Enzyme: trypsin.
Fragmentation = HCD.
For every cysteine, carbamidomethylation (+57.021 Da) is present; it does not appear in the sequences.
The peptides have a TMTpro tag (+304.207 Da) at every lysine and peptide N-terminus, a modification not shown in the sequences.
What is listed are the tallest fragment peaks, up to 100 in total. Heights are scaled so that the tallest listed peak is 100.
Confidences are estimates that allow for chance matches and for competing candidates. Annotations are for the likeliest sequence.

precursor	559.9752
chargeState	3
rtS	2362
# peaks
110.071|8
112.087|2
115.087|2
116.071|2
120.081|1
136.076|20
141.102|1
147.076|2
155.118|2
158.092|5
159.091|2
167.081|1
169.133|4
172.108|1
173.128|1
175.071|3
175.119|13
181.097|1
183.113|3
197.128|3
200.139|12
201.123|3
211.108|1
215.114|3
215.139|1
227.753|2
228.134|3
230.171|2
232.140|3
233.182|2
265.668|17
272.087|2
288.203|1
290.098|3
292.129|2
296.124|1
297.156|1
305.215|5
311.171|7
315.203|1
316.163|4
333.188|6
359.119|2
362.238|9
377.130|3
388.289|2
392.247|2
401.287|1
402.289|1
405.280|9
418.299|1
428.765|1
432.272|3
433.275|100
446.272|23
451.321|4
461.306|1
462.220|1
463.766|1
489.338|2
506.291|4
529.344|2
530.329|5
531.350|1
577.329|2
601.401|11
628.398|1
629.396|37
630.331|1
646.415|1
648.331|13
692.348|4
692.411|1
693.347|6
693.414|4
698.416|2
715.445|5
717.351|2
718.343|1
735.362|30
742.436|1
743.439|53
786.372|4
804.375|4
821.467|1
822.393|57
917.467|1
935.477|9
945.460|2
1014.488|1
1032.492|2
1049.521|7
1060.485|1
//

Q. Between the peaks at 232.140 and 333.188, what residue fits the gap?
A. Delta = 101.048; match: threonine (T) (residue mass 101.048).

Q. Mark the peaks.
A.
mz,ion
175.119,y1 +R
232.140,y2 +G
333.188,y3 +T
446.272,y4 +L
648.331,y6 +SD
735.362,y7 +S
822.393,y8 +S
935.477,y9 +I
1049.521,y10 +N
362.238,b1 +G
433.275,b2 +A
530.329,b3 +P
629.396,b4 +V
743.439,b5 +N
158.092,y1-NH3
215.114,y2-NH3
316.163,y3-NH3
717.351,y7-H2O
718.343,y7-NH3
804.375,y8-H2O
917.467,y9-H2O
1032.492,y10-NH3
405.280,a2
601.401,a4
715.445,a5
147.076,internal SS-CO
169.133,internal PV-CO
173.128,internal IS-CO
175.071,internal SS
183.113,internal IS-H2O
197.128,internal PV
200.139,internal NI-CO
201.123,internal IS
215.139,internal LT
228.134,internal NI
272.087,internal SSD-H2O
290.098,internal SSD
311.171,internal PVN
377.130,internal SSSD
112.087,R-NH3 immonium
305.215,whole tag

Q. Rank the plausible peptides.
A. GAPVNISSSDLTGR [high, 99%]

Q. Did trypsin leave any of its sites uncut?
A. The peptide contains none.

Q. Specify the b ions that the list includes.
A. b1, b2, b3, b4 and b5.

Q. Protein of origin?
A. Casein kinase I isoform delta (CSNK1D, P48730), residues 376 to 389.

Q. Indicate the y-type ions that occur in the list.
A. y1, y2, y3, y4, y6, y7, y8, y9 and y10.